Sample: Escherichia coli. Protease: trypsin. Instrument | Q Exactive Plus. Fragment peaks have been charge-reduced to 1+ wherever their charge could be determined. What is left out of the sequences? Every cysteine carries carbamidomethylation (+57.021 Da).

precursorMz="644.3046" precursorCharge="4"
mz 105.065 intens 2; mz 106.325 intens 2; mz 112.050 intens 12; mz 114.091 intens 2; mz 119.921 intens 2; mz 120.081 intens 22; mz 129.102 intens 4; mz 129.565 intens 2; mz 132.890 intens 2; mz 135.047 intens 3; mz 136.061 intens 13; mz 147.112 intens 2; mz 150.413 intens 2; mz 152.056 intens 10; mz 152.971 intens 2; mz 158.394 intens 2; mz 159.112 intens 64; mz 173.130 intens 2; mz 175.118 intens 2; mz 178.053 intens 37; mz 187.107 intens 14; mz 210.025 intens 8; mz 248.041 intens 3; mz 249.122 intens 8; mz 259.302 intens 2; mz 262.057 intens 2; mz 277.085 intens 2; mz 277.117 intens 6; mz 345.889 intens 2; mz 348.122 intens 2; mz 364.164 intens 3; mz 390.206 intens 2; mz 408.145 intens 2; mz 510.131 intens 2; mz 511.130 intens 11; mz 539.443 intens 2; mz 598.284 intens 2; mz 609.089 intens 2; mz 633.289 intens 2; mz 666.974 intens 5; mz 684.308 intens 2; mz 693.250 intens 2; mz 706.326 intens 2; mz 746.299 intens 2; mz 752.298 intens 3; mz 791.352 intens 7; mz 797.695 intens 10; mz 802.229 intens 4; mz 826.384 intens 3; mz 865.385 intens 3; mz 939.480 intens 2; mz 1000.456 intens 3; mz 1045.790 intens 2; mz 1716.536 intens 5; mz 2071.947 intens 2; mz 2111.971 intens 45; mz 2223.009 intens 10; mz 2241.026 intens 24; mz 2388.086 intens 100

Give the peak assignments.
147.11 y1
364.16 y3
752.30 y6
865.39 y7
684.31 y11²⁺
633.29 y15³⁺
666.97 y16³⁺
2111.97 y17
2241.03 y18
2388.09 y19
187.11 b2
129.10 y1-H2O
2223.01 y18-H2O
159.11 a2
249.12 internal FE-CO
277.12 internal FE
120.08 imm F

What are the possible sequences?
SVFELTQQHHHDHLICLDCGK
Certainty: 99%

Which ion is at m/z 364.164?
Assignment for m/z 364.164: y3, i.e. the last 3 residues (CGK), charge 1+.

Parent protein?
Ferric uptake regulation protein (fur, P0A9B1), residues 78 to 98.

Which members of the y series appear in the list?
y1, y3, y6, y7, y11, y15, y16, y17, y18 and y19.

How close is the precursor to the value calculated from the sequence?
The calculated value is m/z 644.3049, and the resulting error is -0.4 ppm.